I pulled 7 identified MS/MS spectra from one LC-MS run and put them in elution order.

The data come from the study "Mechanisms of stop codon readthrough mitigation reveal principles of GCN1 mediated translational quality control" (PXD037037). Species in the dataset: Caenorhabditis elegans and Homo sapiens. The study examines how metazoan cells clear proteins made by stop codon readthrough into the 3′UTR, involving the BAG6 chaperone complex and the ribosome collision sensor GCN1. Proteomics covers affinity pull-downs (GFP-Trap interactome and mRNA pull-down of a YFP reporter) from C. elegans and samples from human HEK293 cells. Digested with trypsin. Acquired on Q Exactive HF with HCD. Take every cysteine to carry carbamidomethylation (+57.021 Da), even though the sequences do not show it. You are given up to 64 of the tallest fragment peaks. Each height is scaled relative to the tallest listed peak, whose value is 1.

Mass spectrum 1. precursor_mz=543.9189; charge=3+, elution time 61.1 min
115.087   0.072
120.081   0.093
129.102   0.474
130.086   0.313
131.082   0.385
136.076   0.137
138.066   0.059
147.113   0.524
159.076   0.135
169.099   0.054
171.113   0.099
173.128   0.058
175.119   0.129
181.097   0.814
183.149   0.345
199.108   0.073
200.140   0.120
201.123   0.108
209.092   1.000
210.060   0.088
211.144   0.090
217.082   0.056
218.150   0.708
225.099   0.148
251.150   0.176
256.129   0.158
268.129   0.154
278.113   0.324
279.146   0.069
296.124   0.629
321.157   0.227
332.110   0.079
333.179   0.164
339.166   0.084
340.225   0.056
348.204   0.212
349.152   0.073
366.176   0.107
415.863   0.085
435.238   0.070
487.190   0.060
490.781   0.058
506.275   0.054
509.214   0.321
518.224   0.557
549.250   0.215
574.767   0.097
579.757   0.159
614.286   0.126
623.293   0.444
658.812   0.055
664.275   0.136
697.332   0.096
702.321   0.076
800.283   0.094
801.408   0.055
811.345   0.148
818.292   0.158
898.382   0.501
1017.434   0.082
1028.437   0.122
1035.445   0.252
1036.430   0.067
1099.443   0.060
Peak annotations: 147.113 y1 +K, 218.150 y2 +A, 333.179 y3 +D, 549.250 y5 +SE, 664.275 y6 +D, 811.345 y7 +F, 898.382 y8 +S, 1035.445 y9 +H, 518.224 y9(2+), 574.767 y10(2+) +L, 623.293 y11(2+) +P, 658.812 y12(2+) +A, 702.321 y13(2+) +S, 129.102 y1-H2O, 130.086 y1-NH3, 200.140 y2-H2O, 201.123 y2-NH3, 1017.434 y9-H2O, 509.214 y9-H2O(2+), 614.286 y11-H2O(2+), 209.092 b2-H2O, 296.124 b3-H2O, 199.108 a2, 131.082 int SA-CO, 159.076 int SA, 169.099 int AP, 183.149 int PL-CO, 211.144 int PL, 217.082 int SE, 225.099 int HS, 251.150 int LH, 256.129 int PSA, 332.110 int DSE, 348.204 int PLH, 435.238 int PLHS, 697.332 int PLHSFD, 120.081 F immonium
Match: EPSAPLHSFDSEDAK - confident

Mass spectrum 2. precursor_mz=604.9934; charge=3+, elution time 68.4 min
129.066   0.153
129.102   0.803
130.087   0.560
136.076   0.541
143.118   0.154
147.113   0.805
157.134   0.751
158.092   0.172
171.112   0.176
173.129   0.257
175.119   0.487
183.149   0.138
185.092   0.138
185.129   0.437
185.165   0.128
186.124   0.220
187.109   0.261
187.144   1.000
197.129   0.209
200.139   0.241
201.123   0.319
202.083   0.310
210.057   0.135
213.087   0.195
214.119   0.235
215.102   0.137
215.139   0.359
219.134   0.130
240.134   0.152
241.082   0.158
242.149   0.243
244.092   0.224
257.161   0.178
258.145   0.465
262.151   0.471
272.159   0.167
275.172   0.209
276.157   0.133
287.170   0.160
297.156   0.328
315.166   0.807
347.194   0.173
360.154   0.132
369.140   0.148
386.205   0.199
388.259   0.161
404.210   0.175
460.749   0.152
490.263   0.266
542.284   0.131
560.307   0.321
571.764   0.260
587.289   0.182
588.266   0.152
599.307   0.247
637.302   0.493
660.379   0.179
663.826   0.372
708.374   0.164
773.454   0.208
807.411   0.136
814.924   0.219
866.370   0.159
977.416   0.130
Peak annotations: 147.113 y1 +K, 275.172 y2 +Q, 388.259 y3 +L, 814.924 y13(2+), 185.129 b2 +AL, 807.411 b7, 404.210 b7(2+), 460.749 b8(2+) +L, 542.284 b9(2+) +Y, 599.307 b10(2+) +N, 663.826 b11(2+) +E, 129.102 y1-H2O, 130.087 y1-NH3, 257.161 y2-H2O, 258.145 y2-NH3, 157.134 a2, 136.076 Y immonium
Match: ALAHREELYNEVLQK - confident

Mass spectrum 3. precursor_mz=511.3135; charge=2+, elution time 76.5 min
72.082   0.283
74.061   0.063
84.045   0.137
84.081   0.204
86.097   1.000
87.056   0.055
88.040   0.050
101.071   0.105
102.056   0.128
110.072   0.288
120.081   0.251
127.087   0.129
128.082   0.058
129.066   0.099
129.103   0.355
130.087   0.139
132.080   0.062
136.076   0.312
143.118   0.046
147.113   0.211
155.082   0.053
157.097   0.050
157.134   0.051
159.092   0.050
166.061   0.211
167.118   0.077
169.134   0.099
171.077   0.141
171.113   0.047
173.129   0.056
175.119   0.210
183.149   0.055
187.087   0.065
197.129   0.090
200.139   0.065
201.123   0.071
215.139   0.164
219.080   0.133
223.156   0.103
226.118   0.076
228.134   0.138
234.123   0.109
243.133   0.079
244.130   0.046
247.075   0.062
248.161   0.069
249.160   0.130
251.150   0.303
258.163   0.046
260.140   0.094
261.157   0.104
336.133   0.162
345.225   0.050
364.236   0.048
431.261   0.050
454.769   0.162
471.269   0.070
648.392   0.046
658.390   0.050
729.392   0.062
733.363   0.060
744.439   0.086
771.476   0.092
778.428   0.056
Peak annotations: 147.113 y1 +K, 261.157 y2 +N, 431.261 y4 +GL, 658.390 y6 +NI, 771.476 y7 +L, 454.769 y8(2+) +H, 251.150 b2 +IH, 364.236 b3 +L, 648.392 b6 +NIG, 129.103 y1-H2O, 130.087 y1-NH3, 244.130 y2-NH3, 744.439 b7-NH3, 223.156 a2, 84.081 K-NH3 immonium, 86.097 L/I immonium, 87.056 N immonium, 110.072 H immonium
Match: IHLNIGLNK - confident

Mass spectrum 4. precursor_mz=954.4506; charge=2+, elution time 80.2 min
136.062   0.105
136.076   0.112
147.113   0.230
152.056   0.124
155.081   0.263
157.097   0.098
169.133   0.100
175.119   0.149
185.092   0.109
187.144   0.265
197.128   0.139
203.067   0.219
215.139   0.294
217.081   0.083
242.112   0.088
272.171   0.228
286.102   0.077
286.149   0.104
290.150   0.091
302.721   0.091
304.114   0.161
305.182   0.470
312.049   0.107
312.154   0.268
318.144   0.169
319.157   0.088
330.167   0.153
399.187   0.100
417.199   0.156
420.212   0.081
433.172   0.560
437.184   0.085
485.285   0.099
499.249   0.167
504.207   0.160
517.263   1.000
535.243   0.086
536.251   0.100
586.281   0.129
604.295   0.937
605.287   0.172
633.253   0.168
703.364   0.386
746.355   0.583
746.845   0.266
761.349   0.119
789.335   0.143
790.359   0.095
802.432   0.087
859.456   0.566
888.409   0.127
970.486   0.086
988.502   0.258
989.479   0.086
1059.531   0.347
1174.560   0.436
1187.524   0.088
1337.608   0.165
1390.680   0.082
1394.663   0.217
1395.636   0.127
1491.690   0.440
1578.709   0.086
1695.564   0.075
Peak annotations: 147.113 y1 +K, 305.182 y3 +GT, 420.212 y4 +D, 517.263 y5 +P, 604.295 y6 +S, 703.364 y7 +V, 802.432 y8 +V, 859.456 y9 +G, 988.502 y10 +E, 1059.531 y11 +A, 1174.560 y12 +D, 1491.690 y15 +PGY, 746.355 y15(2+), 215.139 b2 +LT, 330.167 b3 +D, 417.199 b4 +S, 499.249 y5-H2O, 586.281 y6-H2O, 970.486 y10-H2O, 197.128 b2-H2O, 312.154 b3-H2O, 399.187 b4-H2O, 1187.524 b12-H2O, 187.144 a2, 155.081 int PG, 157.097 int GV, 185.092 int SP, 203.067 int DS, 217.081 int TD, 242.112 int SPG, 286.102 int TDS-H2O, 304.114 int TDS, 318.144 int PGY, 433.172 int PGYD, 504.207 int PGYDA, 633.253 int PGYDAE, 136.076 Y immonium
Match: LTDSPGYDAEGVVSPDGTK - confident

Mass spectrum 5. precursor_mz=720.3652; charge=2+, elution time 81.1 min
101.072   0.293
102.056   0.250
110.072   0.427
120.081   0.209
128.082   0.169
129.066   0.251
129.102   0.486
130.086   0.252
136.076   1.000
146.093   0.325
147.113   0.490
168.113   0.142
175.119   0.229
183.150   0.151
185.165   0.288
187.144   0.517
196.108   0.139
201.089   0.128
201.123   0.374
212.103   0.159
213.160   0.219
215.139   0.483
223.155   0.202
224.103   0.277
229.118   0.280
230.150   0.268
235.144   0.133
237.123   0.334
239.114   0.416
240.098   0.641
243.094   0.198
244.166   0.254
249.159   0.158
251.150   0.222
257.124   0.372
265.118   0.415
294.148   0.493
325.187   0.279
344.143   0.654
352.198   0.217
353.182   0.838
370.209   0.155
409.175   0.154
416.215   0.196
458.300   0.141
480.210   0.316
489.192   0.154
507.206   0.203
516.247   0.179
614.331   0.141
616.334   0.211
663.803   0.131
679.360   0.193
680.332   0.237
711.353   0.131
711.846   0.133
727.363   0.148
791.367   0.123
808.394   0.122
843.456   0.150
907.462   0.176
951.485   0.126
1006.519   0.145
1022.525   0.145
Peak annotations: 147.113 y1 +K, 294.148 y2 +M(ox), 409.175 y3 +D, 480.210 y4 +A, 680.332 y6 +SI, 808.394 y7 +Q, 907.462 y8 +V, 257.124 b2 +QQ, 370.209 b3 +L, 129.102 y1-H2O, 130.086 y1-NH3, 230.150 y2-CH4SO, 416.215 y4-CH4SO, 616.334 y6-CH4SO, 791.367 y7-NH3, 843.456 y8-CH4SO, 1006.519 y9-CH4SO, 239.114 b2-H2O, 240.098 b2-NH3, 352.198 b3-H2O, 353.182 b3-NH3, 516.247 b4-NH3, 614.331 b5-H2O, 101.072 a1, 711.353 parent-H2O(2+), 711.846 parent-NH3(2+), 136.076 Y immonium
Match: QQLYVQSIADM(ox)K - confident

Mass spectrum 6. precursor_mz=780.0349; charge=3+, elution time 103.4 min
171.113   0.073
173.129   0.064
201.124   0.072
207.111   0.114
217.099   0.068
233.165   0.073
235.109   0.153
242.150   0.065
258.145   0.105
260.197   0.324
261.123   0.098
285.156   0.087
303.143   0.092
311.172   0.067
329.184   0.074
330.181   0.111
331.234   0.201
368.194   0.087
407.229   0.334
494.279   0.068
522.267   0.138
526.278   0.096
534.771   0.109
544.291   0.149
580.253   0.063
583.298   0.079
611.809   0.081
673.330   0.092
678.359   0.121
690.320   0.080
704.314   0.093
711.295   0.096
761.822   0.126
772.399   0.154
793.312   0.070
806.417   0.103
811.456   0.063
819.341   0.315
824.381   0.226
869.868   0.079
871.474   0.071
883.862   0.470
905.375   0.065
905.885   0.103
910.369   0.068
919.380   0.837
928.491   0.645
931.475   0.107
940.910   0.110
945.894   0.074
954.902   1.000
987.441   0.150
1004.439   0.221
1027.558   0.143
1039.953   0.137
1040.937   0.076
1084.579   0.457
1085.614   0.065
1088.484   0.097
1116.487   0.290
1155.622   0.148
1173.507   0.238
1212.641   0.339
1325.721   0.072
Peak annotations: 260.197 y2 +IK, 331.234 y3 +A, 931.475 y9, 534.771 y10(2+) +H, 583.298 y11(2+) +P, 611.809 y12(2+) +G, 580.253 b4, 711.295 b5 +M, 824.381 b6 +L, 987.441 b7 +Y, 1116.487 b8 +E, 1173.507 b9 +G, 704.314 b11(2+) +PH, 761.822 b12(2+) +D, 819.341 b13(2+) +D, 883.862 b14(2+) +E, 919.380 b15(2+) +A, 954.902 b16(2+) +A, 1004.439 b17(2+) +V, 1039.953 b18(2+) +A, 303.143 b2-NH3, 910.369 b15-H2O(2+), 945.894 b16-H2O(2+), 171.113 int AV, 242.150 int AAV
Match: YRMEMLYEGPHDDEAAVAIK - confident

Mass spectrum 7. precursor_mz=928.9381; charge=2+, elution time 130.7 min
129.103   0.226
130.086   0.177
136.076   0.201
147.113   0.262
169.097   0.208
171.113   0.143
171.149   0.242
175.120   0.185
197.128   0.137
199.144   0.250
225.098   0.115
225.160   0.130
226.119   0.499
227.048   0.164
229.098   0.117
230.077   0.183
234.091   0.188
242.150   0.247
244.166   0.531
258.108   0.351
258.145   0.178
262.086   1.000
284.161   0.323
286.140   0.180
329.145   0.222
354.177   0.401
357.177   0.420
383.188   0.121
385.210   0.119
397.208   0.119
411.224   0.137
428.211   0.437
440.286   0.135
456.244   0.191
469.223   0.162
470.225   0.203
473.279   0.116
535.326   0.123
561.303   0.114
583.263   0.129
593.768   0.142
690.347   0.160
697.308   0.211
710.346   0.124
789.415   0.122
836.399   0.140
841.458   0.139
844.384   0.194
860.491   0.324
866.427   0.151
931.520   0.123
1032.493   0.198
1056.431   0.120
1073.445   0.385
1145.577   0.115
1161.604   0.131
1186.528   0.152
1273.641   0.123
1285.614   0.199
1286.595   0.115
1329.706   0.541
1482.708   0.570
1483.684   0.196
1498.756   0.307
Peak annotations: 147.113 y1 +K, 244.166 y2 +P, 440.286 y4 +PV, 841.458 y7 +WNT, 1482.708 y12, 262.086 b2 +TC, 129.103 y1-H2O, 130.086 y1-NH3, 234.091 a2
Match: TCIPDDQWWNTPVPK - fairly confident